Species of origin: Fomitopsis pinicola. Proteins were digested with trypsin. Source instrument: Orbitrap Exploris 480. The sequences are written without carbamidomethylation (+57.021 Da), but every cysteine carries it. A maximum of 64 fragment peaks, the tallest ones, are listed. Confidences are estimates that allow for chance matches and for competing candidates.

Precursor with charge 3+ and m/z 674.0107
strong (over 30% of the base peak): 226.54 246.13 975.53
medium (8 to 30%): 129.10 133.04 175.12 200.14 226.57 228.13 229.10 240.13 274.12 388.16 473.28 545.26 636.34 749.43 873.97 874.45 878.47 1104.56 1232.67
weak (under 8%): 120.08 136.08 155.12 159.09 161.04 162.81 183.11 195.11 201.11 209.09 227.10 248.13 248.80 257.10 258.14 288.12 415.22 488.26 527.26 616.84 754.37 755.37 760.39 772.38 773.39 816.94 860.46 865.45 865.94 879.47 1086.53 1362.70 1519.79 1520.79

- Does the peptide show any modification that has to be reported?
  The answer is no.

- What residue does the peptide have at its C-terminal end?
  Arginine (R)

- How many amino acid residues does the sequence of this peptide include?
  It contains 17 residues.

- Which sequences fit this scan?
  CINLSAEKEPEIYNAIR
P(correct): 0.99

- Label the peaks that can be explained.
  {"a1+": 133.04, "Y immonium": 136.08, "y1+": 175.12, "internal-IN-CO": 200.14, "internal-EP-H2O": 209.09, "internal-EP": 227.10, "internal-IN": 228.13, "internal-EK-H2O": 240.13, "a2+": 246.13, "internal-EK": 258.14, "b2+": 274.12, "internal-SAE": 288.12, "b3+": 388.16, "y4+": 473.28, "y8++": 488.26, "y10++": 616.84, "y5+": 636.34, "y6+": 749.43, "y13++": 760.39, "y14++": 816.94, "y7-H2O+": 860.46, "y15-NH3++": 865.45, "y15++": 873.97, "y7+": 878.47, "y8+": 975.53, "y9+": 1104.56, "y10+": 1232.67, "y13+": 1519.79, "y13+ iso1": 1520.79}